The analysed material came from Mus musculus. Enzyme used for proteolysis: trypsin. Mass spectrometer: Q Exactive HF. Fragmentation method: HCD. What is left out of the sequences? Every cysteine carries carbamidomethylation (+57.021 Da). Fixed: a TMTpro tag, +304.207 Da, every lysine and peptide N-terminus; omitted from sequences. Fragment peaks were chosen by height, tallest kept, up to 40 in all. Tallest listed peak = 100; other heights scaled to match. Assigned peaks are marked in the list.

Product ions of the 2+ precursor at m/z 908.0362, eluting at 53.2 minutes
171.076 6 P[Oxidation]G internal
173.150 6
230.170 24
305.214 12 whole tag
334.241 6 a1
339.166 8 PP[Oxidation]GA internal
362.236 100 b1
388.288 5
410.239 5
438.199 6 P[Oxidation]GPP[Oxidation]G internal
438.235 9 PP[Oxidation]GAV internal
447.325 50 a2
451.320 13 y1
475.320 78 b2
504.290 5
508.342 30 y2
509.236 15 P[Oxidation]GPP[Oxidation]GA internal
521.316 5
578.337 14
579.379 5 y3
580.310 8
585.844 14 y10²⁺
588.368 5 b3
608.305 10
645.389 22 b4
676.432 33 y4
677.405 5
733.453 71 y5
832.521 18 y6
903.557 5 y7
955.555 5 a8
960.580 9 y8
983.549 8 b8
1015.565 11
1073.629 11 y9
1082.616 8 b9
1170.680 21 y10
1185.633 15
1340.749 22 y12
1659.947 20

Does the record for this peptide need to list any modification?
Yes, oxidation on P3 and oxidation on P6.

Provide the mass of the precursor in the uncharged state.
From (m/z − 1.00728) × 2 we get 1814.058 Da.

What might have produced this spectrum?
GLP[Oxidation]GPP[Oxidation]GAVGPAGK
Estimated confidence: fairly confident